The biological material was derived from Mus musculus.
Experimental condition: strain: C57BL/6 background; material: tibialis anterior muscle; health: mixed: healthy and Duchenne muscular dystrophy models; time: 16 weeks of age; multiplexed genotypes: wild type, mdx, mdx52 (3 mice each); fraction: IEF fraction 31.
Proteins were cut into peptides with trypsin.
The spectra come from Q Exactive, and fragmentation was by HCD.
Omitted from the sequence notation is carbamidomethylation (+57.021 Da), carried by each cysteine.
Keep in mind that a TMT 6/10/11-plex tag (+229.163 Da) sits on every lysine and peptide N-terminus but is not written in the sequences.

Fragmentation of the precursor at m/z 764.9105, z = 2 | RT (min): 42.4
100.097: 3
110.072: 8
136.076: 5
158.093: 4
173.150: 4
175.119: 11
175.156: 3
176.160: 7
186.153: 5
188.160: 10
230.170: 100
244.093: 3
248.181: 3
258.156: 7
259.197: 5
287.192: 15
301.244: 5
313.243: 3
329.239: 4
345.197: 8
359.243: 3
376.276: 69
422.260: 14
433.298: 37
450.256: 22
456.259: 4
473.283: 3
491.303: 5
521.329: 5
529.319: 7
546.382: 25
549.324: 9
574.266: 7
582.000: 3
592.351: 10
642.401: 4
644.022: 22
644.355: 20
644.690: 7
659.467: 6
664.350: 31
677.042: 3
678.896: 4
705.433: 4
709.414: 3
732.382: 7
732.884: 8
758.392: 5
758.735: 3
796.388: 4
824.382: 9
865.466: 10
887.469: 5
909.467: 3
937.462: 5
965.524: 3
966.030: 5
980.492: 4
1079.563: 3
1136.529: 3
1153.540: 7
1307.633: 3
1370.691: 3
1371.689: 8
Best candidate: GYVDCLTDK (very strong, 99%)
Chemical formula: C61[13C]8H111N13[15N]2O21S
Calculated monoisotopic mass: 1527.8009 Da
Share of listed intensity explained: 53%
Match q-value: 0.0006
Organism: Mus musculus
Neutral mass: 1527.806 Da
Order not fixed by the main ion series: none
Assignments:
y1	376.28
y2	491.30
y3	592.35
y4	705.43
y5	865.47
y6	980.49
y7	1079.56
b1	287.19
b2	450.26
b3	549.32
b4	664.35
b5	824.38
b6	937.46
b8	1153.54
a1	259.20
a2	422.26
a3	521.33
a5	796.39
a6	909.47
immonium Y	136.08
tag ion	230.17